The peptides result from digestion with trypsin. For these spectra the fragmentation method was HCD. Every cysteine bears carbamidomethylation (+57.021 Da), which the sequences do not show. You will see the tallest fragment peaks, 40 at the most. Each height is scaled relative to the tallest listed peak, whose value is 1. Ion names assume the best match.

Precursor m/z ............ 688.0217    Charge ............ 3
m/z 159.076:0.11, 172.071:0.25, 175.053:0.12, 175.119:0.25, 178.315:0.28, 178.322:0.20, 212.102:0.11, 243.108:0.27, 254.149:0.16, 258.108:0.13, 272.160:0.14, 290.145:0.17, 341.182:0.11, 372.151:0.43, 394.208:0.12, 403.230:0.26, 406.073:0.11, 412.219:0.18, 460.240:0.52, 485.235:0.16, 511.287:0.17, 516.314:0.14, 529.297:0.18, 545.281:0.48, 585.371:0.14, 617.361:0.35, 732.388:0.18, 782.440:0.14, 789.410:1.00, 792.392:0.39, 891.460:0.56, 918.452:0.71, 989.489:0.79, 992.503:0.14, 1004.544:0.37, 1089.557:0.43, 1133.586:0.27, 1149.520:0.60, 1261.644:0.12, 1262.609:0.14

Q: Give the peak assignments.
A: b2 at 159.08, y1 at 175.12, b3-H2O at 212.10, int ASL-H2O at 254.15, int AEG at 258.11, int ASL at 272.16, y2 at 290.15, y3 at 403.23, b5-H2O at 412.22, b6-H2O at 511.29, y4 at 516.31, b6 at 529.30, y5 at 617.36, y6 at 732.39, b9-H2O at 782.44, y7 at 789.41, y8 at 918.45, y9 at 989.49, y10 at 1149.52, y11 at 1262.61

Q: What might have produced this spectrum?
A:
* ASASLVISALCAEGDTLIDR 0.99

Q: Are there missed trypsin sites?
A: Count: 0.

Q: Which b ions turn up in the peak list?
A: b2 and b6.

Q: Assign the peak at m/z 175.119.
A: m/z 175.119 is identified as y1, representing the last residue (R), charge 1+.